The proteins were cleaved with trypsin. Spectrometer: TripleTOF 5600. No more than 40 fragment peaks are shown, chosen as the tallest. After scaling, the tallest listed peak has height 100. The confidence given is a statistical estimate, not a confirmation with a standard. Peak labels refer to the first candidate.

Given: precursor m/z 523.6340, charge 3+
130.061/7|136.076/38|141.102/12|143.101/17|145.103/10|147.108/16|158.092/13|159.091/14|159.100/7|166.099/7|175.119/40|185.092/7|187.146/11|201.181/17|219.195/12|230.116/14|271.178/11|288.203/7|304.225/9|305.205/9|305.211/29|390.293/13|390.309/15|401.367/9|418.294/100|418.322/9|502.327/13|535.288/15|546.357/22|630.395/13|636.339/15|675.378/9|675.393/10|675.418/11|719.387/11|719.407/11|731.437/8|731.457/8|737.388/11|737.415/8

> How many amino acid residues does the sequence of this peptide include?
10 amino acid residues.

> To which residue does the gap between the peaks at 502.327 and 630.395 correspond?
Observed 128.068, residue mass 128.059, matched to glutamine (Q).

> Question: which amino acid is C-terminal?
That is arginine (R).

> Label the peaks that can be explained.
136.076 (imm(Y)) | 158.092 (y1-NH3) | 175.119 (y1) | 271.178 (y2-NH3) | 288.203 (y2) | 305.211 (cleaved tag) | 390.309 (a1) | 418.294 (b1) | 502.327 (y4) | 546.357 (b2) | 630.395 (y5) | 675.393 (b3) | 731.437 (y6)

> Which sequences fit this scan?
1. [iTRAQ8plex]-LQEYTQTILR: secure

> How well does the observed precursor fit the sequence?
A theoretical m/z of 523.6365 puts the error at -4.8 ppm.

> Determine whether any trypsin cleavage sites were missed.
Missed cleavages: none.

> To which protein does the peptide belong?
Calretinin (CALB2, A0ABI7W8M9), residues 152 to 161.